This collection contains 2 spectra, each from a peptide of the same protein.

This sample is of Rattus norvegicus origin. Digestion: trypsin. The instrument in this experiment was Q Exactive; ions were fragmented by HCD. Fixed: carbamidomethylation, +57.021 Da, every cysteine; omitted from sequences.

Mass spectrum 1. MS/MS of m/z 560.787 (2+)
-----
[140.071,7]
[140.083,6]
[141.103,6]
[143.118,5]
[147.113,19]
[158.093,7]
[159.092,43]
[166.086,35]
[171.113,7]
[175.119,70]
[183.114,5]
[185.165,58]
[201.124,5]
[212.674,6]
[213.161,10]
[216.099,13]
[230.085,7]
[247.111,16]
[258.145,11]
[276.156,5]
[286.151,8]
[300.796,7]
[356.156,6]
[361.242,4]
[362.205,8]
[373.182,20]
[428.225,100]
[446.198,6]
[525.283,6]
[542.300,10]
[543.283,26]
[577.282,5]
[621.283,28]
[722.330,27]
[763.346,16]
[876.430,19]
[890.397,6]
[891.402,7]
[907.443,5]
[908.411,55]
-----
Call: VIWTGSDSQK
How sure: almost certain, 99%
Peak assignments:
ion	m/z
y1+	147.113
imm W	159.092
a2+	185.165
b2+	213.161
y2-NH3+	258.145
y3+	362.205
y8-NH3++	446.198
y6+	621.283
y7+	722.330
y8-H2O+	890.397
y8-H2O+ isotope	891.402
y8+	908.411

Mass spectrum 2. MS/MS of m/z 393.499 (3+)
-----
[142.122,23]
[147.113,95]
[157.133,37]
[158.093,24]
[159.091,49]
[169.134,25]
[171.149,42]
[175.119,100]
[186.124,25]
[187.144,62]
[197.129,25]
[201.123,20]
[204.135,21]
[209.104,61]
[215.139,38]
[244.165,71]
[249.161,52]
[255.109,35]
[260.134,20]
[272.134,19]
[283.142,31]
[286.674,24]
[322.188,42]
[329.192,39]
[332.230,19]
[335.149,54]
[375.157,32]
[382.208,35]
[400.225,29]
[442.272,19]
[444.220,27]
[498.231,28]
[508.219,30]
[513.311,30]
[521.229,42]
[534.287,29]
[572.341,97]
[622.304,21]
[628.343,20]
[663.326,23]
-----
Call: DRPECWCR
How sure: almost certain, 99%
Peak assignments:
ion	m/z
y1-NH3+	158.093
imm W	159.091
y1+	175.119
b2-NH3+	255.109
b2+	272.134
y2+	335.149
b4+	498.231
y3+	521.229

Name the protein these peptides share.
Geranylgeranyl transferase type-2 subunit alpha (Rabggta, Q08602).

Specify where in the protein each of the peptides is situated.
VIWTGSDSQK (320-329), DRPECWCR (336-343).

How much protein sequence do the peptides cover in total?
The peptides include 18 of the 567 residues of the protein (3%).